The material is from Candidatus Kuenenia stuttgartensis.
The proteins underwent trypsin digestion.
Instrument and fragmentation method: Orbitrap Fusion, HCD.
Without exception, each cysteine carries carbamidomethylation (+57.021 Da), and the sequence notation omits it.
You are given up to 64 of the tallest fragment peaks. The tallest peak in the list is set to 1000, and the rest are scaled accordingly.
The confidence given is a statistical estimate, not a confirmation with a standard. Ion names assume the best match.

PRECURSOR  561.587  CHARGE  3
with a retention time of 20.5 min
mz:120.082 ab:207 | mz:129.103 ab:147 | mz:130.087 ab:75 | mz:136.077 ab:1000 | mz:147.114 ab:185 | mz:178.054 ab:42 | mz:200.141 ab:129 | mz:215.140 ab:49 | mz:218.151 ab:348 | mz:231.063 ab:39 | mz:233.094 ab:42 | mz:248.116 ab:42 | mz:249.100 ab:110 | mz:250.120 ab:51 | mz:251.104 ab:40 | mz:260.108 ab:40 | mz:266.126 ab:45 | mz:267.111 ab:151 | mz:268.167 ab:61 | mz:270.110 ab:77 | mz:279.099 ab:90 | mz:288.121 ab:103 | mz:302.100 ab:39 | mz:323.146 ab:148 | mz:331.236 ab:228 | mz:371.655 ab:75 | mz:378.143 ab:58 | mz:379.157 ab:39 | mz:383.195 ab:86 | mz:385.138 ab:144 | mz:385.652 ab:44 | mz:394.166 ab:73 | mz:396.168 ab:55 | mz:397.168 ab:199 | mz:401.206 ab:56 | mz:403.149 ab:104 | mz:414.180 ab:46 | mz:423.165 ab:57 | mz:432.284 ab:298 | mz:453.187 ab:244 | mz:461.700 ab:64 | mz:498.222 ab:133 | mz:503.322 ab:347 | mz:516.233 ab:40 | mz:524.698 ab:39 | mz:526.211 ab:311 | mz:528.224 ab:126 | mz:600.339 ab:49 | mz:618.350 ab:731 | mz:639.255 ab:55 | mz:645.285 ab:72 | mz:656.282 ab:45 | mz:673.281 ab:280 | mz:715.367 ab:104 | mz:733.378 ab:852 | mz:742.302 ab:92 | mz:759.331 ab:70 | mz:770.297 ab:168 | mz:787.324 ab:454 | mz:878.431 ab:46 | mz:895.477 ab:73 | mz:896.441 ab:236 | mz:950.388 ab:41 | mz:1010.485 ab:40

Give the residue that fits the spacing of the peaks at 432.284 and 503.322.
The separation is 71.038, consistent with alanine (A) at residue mass 71.037.

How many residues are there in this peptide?
Peptide length = 14 residues.

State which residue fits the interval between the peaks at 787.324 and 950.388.
For a gap of 163.064, the match is tyrosine (Y), with residue mass 163.063.

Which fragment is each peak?
147.11 [y1 +K] | 218.15 [y2 +A] | 331.24 [y3 +L] | 432.28 [y4 +T] | 503.32 [y5 +A] | 618.35 [y6 +D] | 733.38 [y7 +D] | 896.44 [y8 +Y] | 1010.49 [y9 +N] | 260.11 [b2 +MQ] | 397.17 [b3 +H] | 526.21 [b4 +E] | 673.28 [b5 +F] | 787.32 [b6 +N] | 394.17 [b6^2] | 950.39 [b7 +Y] | 129.10 [y1-18] | 130.09 [y1-17] | 200.14 [y2-18] | 600.34 [y6-18] | 715.37 [y7-18] | 878.43 [y8-18] | 379.16 [b3-18] | 770.30 [b6-17] | 385.65 [b6-17^2] | 524.70 [b8-17^2] | 645.29 [a5] | 759.33 [a6] | 215.14 [internal TL] | 231.06 [internal DD] | 249.10 [internal HE-18] | 251.10 [internal YD-28] | 266.13 [internal QH] | 267.11 [internal HE] | 270.11 [internal DAT-18] | 279.10 [internal YD] | 288.12 [internal DAT] | 302.10 [internal DDA] | 396.17 [internal HEF-18] | 401.21 [internal DATL] | 403.15 [internal DDAT] | 414.18 [internal HEF] | 528.22 [internal HEFN] | 120.08 [imm F] | 136.08 [imm Y]

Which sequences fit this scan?
MQHEFNYDDATLAK
ID confidence: very high, 99%

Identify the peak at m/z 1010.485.
m/z 1010.485 is identified as y9, representing the last 9 residues (NYDDATLAK), charge 1+.